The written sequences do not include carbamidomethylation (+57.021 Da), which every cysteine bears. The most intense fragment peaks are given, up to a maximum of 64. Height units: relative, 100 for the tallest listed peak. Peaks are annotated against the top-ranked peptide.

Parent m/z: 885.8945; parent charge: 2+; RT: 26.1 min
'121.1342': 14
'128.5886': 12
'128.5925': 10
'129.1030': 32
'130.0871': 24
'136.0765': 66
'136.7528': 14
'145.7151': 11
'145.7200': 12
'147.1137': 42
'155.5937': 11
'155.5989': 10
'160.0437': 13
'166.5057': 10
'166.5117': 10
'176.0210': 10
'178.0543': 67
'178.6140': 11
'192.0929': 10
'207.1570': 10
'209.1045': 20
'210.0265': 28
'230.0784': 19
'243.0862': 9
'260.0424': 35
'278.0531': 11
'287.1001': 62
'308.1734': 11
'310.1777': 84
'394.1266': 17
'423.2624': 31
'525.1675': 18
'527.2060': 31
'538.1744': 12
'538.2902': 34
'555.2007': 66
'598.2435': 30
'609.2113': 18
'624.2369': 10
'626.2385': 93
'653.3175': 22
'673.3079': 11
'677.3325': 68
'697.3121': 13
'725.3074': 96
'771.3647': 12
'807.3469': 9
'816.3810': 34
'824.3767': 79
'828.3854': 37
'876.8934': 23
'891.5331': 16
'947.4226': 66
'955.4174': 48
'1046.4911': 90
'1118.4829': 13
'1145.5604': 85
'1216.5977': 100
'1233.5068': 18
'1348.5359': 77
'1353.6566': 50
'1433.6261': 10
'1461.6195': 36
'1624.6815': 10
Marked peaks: 147.11 = y_1 +K, 310.18 = y_2 +Y, 423.26 = y_3 +L, 538.29 = y_4 +D, 653.32 = y_5 +D, 816.38 = y_6 +Y, 947.42 = y_7 +M, 1046.49 = y_8 +V, 1145.56 = y_9 +V, 1216.60 = y_10 +A, 1353.66 = y_11 +H, 677.33 = y_11^2, 771.36 = y_13^2 +GM, 828.39 = y_14^2 +N, 230.08 = b_2 +DN, 287.10 = b_3 +G, 555.20 = b_5 +MH, 626.24 = b_6 +A, 725.31 = b_7 +V, 824.38 = b_8 +V, 955.42 = b_9 +M, 1118.48 = b_10 +Y, 1233.51 = b_11 +D, 1348.54 = b_12 +D, 1461.62 = b_13 +L, 1624.68 = b_14 +Y, 129.10 = y_1-18, 130.09 = y_1-17, 538.17 = b_5-17, 609.21 = b_6-17, 807.35 = b_8-17, 527.21 = a_5, 598.24 = a_6, 697.31 = a_7, 1433.63 = a_13, 876.89 = precursor-18^2, 209.10 = int HA, 308.17 = int HAV, 394.13 = int YDD, 525.17 = int MYDD, 136.08 = immonium Y
Candidate peptides:
1) DNGMHAVVMYDDLYK [99%]
PTMs: none
Precursor error: -0.5 ppm
Explained intensity: 83%
Bond coverage: 14 of 14
Protein match: ATP synthase subunit alpha (atpA, Q1Q3H2)
Location: 251-265
Taxon: Kuenenia stuttgartiensis
Neutral mass: 1769.774 Da

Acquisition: Organism: Candidatus Kuenenia stuttgartensis. French press lysis, SEC (Superdex 200, 100 mM ammonium bicarbonate), GAPDH internal standard, DTT/IAA, trypsin digestion, C18 desalting, nano-LC-MS/MS on Orbitrap Fusion, 60 min gradient. Conditions of this sample: run type: fraction series; strain: CSTR1; material: cell extract; extract: size exclusion fraction F3 (0.5 mL); fraction: F3. Proteins were cut into peptides with trypsin. Spectra from Orbitrap Fusion, fragmentation method HCD.